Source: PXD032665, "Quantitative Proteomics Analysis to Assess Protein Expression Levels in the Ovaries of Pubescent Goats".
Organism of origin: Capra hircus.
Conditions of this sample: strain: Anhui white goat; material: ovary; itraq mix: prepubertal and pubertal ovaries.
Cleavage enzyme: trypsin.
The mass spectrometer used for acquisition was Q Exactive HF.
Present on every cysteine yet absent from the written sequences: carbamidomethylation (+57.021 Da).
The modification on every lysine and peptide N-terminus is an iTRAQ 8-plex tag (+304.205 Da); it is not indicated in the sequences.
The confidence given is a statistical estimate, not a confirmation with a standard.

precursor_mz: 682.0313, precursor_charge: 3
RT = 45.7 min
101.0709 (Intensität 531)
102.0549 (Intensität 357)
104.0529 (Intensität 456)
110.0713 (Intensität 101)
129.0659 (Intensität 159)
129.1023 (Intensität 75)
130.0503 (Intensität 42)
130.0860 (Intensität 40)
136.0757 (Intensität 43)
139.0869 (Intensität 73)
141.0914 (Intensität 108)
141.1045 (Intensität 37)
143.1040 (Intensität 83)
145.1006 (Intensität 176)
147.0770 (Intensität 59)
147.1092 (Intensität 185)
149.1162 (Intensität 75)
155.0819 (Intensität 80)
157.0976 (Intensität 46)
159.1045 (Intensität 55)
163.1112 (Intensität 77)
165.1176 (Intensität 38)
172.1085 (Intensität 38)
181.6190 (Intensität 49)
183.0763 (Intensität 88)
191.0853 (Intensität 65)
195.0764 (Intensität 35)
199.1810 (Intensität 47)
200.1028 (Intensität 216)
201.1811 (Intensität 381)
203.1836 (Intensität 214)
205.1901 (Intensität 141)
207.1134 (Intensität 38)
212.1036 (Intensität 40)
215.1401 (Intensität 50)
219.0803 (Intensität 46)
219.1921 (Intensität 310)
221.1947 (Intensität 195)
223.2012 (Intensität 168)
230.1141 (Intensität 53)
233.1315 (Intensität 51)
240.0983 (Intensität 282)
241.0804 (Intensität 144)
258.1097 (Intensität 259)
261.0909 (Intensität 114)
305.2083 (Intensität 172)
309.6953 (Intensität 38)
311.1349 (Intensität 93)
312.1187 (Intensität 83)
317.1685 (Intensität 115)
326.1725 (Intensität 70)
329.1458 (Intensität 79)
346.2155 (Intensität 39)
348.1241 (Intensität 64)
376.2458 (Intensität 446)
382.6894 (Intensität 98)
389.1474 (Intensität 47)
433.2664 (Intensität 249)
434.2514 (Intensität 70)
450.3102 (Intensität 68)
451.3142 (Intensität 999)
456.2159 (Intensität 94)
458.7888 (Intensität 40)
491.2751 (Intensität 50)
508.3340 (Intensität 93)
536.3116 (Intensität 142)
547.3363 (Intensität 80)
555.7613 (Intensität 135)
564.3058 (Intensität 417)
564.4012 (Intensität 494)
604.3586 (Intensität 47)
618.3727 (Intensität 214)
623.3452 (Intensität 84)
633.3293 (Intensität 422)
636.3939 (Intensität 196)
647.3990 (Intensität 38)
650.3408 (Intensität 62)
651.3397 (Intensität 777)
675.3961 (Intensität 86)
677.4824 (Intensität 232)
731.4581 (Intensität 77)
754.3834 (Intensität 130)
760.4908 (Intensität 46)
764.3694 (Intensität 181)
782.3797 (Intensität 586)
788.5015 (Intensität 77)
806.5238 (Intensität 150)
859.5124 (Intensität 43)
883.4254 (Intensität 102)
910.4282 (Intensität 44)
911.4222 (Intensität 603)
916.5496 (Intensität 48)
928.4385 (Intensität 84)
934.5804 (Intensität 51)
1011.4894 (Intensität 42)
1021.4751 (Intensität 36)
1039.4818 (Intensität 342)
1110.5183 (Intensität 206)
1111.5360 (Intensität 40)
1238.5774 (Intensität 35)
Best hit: AGMSMEQAQELLK, 90%
Formula: C73[13C]14H150N22[15N]2O27S2
Intensity explained: 59%
Bond coverage: 12 of 12
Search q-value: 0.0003
Neutral mass: 2043.072 Da
Order not shown by the fragments: none
Peak assignments: 101.07 -> immonium Q; 102.05 -> immonium E; 104.05 -> immonium M; 172.11 -> int QA-CO; 191.09 -> int MS-CO; 200.10 -> int QA; 219.08 -> int MS; 261.09 -> int ME; 305.21 -> whole tag; 311.13 -> int EQA-H2O; 329.15 -> int EQA; 376.25 -> b1+; 389.15 -> int MEQ; 433.27 -> b2+; 451.31 -> y1+; 458.79 -> y5-H2O++; 536.31 -> a3+; 564.31 -> b3+; 564.40 -> y2+; 623.35 -> y8-NH3++; 633.33 -> b4-H2O+; 651.34 -> b4+; 677.48 -> y3+; 754.38 -> a5+; 764.37 -> b5-H2O+; 782.38 -> b5+; 788.50 -> y4-H2O+; 806.52 -> y4+; 883.43 -> a6+; 911.42 -> b6+; 934.58 -> y5+; 1011.49 -> a7+; 1021.48 -> b7-H2O+; 1039.48 -> b7+; 1110.52 -> b8+; 1238.58 -> b9+